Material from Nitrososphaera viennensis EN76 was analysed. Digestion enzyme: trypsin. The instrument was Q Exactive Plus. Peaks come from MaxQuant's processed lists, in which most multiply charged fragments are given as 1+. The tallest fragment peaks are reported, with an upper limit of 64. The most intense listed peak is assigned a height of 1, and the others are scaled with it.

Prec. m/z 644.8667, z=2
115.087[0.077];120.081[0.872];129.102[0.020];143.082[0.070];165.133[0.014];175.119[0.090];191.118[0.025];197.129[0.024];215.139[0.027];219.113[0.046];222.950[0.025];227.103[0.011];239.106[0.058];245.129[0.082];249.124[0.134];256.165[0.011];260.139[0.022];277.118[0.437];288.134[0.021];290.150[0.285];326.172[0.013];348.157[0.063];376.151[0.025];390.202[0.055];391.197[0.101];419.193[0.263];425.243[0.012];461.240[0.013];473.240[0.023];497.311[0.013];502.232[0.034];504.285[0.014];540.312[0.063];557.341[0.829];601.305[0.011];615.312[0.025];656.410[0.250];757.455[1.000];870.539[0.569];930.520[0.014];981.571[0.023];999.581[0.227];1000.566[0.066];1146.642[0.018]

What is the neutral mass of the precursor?
In daltons, 1287.719, from (m/z − 1.00728) × 2.

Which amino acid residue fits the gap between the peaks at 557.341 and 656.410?
Gap of 99.069 observed, consistent with residue mass 99.068 for valine (V).

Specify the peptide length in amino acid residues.
Peptide length = 12 residues.

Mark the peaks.
175.119 y1, 557.341 y5, 656.410 y6, 757.455 y7, 870.539 y8, 999.581 y9, 1146.642 y10, 143.082 b2, 290.150 b3, 419.193 b4, 540.312 y5-NH3, 981.571 y9-H2O, 615.312 b6-H2O, 115.087 a2, 391.197 a4, 191.118 int. AF-CO, 197.129 int. VP, 215.139 int. IT, 219.113 int. AF, 249.124 int. FE-CO, 277.118 int. FE, 348.157 int. AFE, 390.202 int. FEI, 461.240 int. AFEI, 120.081 F immonium

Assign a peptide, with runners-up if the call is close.
AAFEITVPTIAR
Est. probability: 99%

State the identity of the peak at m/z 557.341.
The peak at m/z 557.341 is y5: the last 5 residues (PTIAR), charge 1+.

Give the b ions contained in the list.
b2, b3 and b4.

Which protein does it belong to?
Multifunctional fusion protein (rpoA, A0A060HJ87), residues 1268 to 1279.